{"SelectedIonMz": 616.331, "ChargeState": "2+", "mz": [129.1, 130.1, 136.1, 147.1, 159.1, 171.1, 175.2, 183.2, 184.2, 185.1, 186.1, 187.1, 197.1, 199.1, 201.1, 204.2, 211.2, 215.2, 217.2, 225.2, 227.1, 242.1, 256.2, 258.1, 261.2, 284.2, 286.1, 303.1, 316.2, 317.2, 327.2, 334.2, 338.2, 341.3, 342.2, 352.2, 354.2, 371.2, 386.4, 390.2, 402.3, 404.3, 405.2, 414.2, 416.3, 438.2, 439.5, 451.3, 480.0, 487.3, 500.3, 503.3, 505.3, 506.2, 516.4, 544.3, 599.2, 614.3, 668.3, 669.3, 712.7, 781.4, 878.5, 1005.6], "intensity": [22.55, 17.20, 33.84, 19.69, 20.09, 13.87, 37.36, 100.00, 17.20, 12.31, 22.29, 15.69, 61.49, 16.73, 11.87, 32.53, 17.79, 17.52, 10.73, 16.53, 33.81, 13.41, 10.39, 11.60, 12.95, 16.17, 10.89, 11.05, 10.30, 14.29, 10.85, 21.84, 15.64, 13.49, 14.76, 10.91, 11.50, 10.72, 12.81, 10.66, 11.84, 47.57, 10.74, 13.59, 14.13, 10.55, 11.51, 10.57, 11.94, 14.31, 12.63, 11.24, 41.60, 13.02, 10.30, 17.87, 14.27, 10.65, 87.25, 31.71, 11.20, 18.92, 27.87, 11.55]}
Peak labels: y1 +K at 147.1, y2 +G at 204.2, y3 +L at 317.2, y4 +S at 404.3, y5 +T at 505.3, y6 +Y at 668.3, y7 +I at 781.4, y8 +P at 878.5, b2 +[Ammonia-loss]-QL at 225.2, b3 +E at 354.2, b4 +P at 451.3, y1-H2O at 129.1, y2-H2O at 186.1, y5-H2O at 487.3, a2 at 197.1, Y immonium at 136.1, y4 iso1 at 405.2, y5 iso1 at 506.2, y6 iso1 at 669.3
Peptide matches:
1. [Ammonia-loss]-QLEPIYTSLGK (confidence 0.99)
Modified residues: ammonia loss on the N-terminus
Elemental formula: C57H90N12O18
Theoretical neutral mass: 1230.6496 Da
Intensity explained: 42%
Protein: Protein disulfide-isomerase A4 (Pdia4, P08003)
Taxon: Mus musculus

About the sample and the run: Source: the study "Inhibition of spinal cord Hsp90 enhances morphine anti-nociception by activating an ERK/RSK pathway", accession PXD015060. The sample analysed here came from Mus musculus. Conditions of this sample: material: spinal cord lysate; extract: SDS-PAGE gel slice, in-gel trypsin digest. Acquisition was done on Orbitrap Fusion Lumos. Fragment tolerance: 0.5 m/z.